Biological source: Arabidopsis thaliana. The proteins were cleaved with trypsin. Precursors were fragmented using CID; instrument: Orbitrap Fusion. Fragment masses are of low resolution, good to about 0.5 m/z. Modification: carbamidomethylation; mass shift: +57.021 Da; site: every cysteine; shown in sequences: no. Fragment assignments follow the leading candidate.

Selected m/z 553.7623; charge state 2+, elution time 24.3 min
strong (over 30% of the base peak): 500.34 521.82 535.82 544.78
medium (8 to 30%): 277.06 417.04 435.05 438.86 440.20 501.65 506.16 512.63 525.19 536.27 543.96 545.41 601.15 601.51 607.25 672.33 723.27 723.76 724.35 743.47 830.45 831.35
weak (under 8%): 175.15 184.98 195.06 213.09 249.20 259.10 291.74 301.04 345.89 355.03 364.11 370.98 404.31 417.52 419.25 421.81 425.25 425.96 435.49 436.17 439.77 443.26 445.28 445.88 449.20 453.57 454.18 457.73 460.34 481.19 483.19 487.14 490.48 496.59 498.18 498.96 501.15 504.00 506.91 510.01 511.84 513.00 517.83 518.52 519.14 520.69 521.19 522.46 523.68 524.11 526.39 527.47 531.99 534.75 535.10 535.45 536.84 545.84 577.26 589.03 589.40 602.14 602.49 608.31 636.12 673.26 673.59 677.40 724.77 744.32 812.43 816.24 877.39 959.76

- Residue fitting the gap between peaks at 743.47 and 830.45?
  A residue mass of 87.03, that of serine (S), matches the observed gap of 86.98.

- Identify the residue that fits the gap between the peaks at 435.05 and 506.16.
  The interval measures 71.11 and matches alanine (A), residue mass 71.04.

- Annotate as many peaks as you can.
  175.15 y1 +R, 500.34 y4 +PVE, 601.51 y5 +T, 672.33 y6 +A, 743.47 y7 +A, 830.45 y8 +S, 277.06 b2 +M(ox)E, 364.11 b3 +S, 435.05 b4 +A, 506.16 b5 +A, 607.25 b6 +T, 812.43 y8-H2O, 259.10 b2-H2O, 417.04 b4-H2O, 544.78 p-H2O++, 501.15 y4 M+1, 608.31 b6 M+1, 673.26 y6 M+1, 744.32 y7 M+1, 831.35 y8 M+1

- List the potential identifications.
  {"M(ox)ESAATPVER": 0.99}

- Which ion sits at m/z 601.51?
  m/z 601.51 is labelled y5, which refers to the last 5 residues (TPVER), charge 1+.

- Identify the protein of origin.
  ADP-ribosylation factor GTPase-activating protein AGD5 (AGD5, Q9FL69), residues 201 to 210; it is shared, with other genes numbering 3.